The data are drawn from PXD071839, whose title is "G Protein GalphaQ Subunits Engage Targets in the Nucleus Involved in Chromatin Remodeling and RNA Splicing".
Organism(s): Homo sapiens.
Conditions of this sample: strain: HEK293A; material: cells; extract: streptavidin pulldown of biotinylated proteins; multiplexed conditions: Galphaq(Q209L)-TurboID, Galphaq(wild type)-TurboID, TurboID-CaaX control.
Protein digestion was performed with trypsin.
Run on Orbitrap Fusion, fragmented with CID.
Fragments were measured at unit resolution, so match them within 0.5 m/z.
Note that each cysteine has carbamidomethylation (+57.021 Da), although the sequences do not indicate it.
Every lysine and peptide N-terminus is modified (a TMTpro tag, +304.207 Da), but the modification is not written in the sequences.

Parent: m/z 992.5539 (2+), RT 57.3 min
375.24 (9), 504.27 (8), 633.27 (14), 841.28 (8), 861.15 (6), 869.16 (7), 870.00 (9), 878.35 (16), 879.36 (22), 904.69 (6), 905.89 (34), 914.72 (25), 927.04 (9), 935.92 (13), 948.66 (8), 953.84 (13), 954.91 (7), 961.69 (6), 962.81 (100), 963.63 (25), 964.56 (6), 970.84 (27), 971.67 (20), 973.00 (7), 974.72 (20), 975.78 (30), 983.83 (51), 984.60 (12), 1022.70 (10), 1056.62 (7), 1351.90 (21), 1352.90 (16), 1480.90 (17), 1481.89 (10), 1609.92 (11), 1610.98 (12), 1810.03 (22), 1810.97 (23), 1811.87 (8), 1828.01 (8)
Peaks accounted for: {"375.24": "y3 +AER", "504.27": "y4 +E", "633.27": "y5 +E", "1022.70": "b3 +RKE", "1351.90": "b6 +VTE", "1480.90": "b7 +E", "1609.92": "b8 +E", "841.28": "b9²⁺ +A", "1810.03": "b10 +E", "905.89": "b10²⁺", "983.83": "p-H2O²⁺", "1352.90": "b6 isotope", "1481.89": "b7 isotope", "1610.98": "b8 isotope", "1810.97": "b10 isotope"}
What it could be:
- RKEVTEEEAER [high, 99%]
Modifications: only the fixed ones
Chemical formula: C71[13C]14H144N20[15N]4O29
Calculated mass: 1983.0882 Da
Error: +2.5 ppm
Bond coverage: 6 of 10
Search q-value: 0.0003
Species: Homo sapiens
Observed mass: 1983.093 Da
Stretches of unproven order: R1-E3, V4-E6